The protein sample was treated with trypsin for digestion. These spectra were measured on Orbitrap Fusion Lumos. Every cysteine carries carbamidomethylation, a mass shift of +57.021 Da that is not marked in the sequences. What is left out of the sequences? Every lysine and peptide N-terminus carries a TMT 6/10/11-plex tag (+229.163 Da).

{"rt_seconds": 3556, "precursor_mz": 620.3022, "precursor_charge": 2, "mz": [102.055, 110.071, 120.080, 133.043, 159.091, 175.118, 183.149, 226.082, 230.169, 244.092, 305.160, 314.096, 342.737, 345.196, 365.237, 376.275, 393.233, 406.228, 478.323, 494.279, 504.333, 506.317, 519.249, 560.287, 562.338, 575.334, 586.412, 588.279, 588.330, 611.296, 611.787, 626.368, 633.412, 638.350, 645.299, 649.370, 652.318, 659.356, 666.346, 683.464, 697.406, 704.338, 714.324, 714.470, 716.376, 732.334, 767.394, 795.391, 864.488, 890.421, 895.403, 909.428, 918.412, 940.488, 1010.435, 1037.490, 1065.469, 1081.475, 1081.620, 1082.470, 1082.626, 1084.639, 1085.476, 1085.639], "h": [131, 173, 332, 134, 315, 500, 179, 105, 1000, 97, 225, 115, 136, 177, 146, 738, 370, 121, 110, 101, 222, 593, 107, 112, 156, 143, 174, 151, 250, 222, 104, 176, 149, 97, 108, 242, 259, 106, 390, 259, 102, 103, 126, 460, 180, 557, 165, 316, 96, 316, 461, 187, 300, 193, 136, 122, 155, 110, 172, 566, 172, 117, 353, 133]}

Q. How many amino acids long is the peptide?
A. 8 residues in total.

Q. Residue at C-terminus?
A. The residue is arginine (R).

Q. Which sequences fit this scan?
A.
* DNEGSWFR [firm, 99%]

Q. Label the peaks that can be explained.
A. 175.118 is y1 +R | 652.318 is y5 | 895.403 is y7 +NE | 345.196 is b1 +D | 588.279 is b3 +NE | 645.299 is b4 +G | 732.334 is b5 +S | 918.412 is b6 +W | 305.160 is y2-17 | 714.324 is b5-18 | 560.287 is a3 | 704.338 is a5 | 890.421 is a6 | 611.296 is parent-18^2 | 611.787 is parent-17^2 | 102.055 is imm. E | 120.080 is imm. F | 159.091 is imm. W | 230.169 is whole tag